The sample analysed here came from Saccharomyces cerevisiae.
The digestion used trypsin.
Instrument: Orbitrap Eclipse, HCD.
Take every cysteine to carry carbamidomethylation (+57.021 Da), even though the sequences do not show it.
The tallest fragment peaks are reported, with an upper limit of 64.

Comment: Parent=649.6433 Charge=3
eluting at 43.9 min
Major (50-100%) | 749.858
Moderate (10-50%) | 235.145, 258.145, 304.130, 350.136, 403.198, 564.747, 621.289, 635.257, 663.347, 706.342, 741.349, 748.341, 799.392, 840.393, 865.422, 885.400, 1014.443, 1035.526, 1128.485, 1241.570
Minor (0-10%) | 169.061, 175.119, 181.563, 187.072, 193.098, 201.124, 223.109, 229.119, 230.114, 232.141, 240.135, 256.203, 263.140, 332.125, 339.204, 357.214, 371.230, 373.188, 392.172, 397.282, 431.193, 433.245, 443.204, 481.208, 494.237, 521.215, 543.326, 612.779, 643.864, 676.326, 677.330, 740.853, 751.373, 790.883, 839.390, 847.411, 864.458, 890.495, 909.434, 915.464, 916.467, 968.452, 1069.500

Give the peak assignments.
ion	m/z
y1 +R	175.119
y3 +GC	392.172
y4 +E	521.215
y5 +N	635.257
y6 +L	748.341
y7 +H	885.400
y7 2+	443.204
y8 +E	1014.443
y9 +N	1128.485
y9 2+	564.747
y10 +I	1241.570
y10 2+	621.289
y12 2+ +SK(ac)	749.858
y13 2+ +V	799.392
y15 2+ +GY	909.434
b2 +EG	187.072
b3 +Y	350.136
b6 +VSK(ac)	706.342
y10-NH3 2+	612.779
y12-H2O 2+	740.853
y12-NH3 2+	741.349
y13-NH3 2+	790.883
b2-H2O	169.061
b3-H2O	332.125
b4-H2O	431.193
b8-H2O	915.464
int(YV-CO)	235.145
int(SK(ac)-H2O)	240.135
int(SK(ac))	258.145
int(YV)	263.140
int(VSK(ac)-H2O)	339.204
int(VSK(ac))	357.214
int(SK(ac)I)	371.230
int(INEH)	494.237

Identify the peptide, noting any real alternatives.
EGYVSK(ac)INEHLNEGCR 99%

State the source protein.
ER-derived vesicles protein ERV46 (ERV46, P39727), residues 192 to 207.

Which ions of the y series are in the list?
y1, y3, y4, y5, y6, y7, y8, y9, y10, y12, y13 and y15.

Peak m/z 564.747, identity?
The peak at m/z 564.747 comes from y9 2+, that is, the last 9 residues (NEHLNEGCR), charge 2+.